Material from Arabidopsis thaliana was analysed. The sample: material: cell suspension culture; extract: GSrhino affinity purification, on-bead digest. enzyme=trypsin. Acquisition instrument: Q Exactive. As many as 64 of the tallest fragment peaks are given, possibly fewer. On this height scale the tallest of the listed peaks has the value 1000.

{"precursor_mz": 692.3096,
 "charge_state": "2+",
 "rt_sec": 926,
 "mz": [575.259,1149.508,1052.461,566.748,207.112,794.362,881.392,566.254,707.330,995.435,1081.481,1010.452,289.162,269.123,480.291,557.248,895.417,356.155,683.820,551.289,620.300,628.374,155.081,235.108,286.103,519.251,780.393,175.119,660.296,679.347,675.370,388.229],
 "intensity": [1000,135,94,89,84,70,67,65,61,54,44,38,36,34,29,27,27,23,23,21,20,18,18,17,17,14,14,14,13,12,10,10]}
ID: SFPGNSSSTTEGGR (confidence 0.99)
Mods: none; Formula: C55H86N18O24; Precursor mass error: -1.1 ppm; Bond coverage: 10 of 13; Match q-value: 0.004; Order not fixed by the main ion series: S1-F2, T10-E11
Peak assignments: [(575.259, "y12^2"), (1149.508, "y12"), (1052.461, "y11"), (566.748, "y12-NH3^2"), (207.112, "a2"), (794.362, "y8"), (881.392, "y9"), (566.254, "y12-H2O^2"), (707.330, "y7"), (995.435, "y10"), (289.162, "y3"), (269.123, "internal PGN"), (356.155, "internal PGNS"), (620.300, "y6"), (155.081, "internal PG"), (235.108, "b2"), (519.251, "y5"), (175.119, "y1")]